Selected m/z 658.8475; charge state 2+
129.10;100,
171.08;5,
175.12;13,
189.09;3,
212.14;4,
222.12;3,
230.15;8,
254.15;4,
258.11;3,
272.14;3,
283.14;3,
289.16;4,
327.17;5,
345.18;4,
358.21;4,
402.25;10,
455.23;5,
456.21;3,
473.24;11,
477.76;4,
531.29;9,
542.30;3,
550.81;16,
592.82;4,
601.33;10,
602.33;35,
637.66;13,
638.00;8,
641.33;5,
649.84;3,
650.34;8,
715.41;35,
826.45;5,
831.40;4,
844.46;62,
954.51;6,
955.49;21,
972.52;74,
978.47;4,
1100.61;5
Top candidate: N[Deamidated]TKQEIAEINR
Chance of being right: 99%
Mods: deamidation on N1 | Monoisotopic mass: 1315.6732 Da | Precursor mass error: +5.5 ppm | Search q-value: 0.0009
Peak annotations:
mz,ion
972.52,y8
844.46,y7
715.41,y6
602.33,y5
955.49,y8-17
550.81,y9(2+)
175.12,y1
473.24,b4
402.25,y3
601.33,y10(2+)
531.29,y4
230.15,TK internal
650.34,precursor-17(2+)
954.51,y8-18
455.23,b4-18
327.17,b3-18
1100.61,y9
826.45,y7-18
289.16,y2
212.14,TK-18 internal
345.18,b3
358.21,y6(2+)
477.76,y8-18(2+)
592.82,y10-17(2+)
542.30,y9-17(2+)
456.21,b4-17
258.11,QE internal
272.14,y2-17
189.09,a2
649.84,precursor-18(2+)

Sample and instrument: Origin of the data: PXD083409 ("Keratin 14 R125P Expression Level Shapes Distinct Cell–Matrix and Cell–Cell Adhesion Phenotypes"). The sample under study is from Homo sapiens. The sample: material: integrin adhesion complexes from keratinocytes; time: 72 h culture; extract: DTBP-crosslinked integrin adhesion complex isolation, in-gel trypsin digestion. Enzyme: trypsin. Tandem mass spectra were obtained on Q Exactive HF.